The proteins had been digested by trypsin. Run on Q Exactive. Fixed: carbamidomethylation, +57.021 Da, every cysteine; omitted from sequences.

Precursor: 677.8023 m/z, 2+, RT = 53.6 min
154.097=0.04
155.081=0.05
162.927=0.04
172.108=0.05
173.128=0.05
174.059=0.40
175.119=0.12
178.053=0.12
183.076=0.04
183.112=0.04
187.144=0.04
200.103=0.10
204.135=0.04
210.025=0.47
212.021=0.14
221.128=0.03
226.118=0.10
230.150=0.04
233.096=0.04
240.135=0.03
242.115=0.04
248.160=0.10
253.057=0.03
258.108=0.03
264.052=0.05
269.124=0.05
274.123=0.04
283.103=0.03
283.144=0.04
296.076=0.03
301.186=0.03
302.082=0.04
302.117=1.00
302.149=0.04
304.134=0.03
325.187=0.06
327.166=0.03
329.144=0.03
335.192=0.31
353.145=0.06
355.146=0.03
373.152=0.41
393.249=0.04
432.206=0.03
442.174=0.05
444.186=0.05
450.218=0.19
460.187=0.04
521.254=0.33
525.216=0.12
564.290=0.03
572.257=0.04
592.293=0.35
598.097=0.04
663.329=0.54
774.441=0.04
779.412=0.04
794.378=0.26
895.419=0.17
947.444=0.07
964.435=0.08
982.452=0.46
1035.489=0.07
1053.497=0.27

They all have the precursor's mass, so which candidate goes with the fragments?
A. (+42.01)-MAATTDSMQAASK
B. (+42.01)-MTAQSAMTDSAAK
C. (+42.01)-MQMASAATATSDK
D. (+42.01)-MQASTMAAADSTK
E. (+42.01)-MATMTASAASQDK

D ((+42.01)-MQASTMAAADSTK). The b and y ions that match come to 1 for A, 3 for B, 5 for C, 14 for D and 1 for E.

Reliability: 99%
Fragment assignments: 248.160 [y2] | 335.192 [y3] | 450.218 [y4] | 521.254 [y5] | 592.293 [y6] | 663.329 [y7] | 794.378 [y8] | 895.419 [y9] | 982.452 [y10] | 1053.497 [y11] | 174.059 [b1] | 302.117 [b2] | 373.152 [b3] | 460.187 [b4] | 230.150 [y2-H2O] | 432.206 [y4-H2O] | 964.435 [y10-H2O] | 1035.489 [y11-H2O] | 355.146 [b3-H2O] | 442.174 [b4-H2O] | 274.123 [a2] | 172.108 [int. QA-CO] | 200.103 [int. QA] | 233.096 [int. TM] | 258.108 [int. AAD] | 304.134 [int. TMA] | 329.144 [int. AAAD]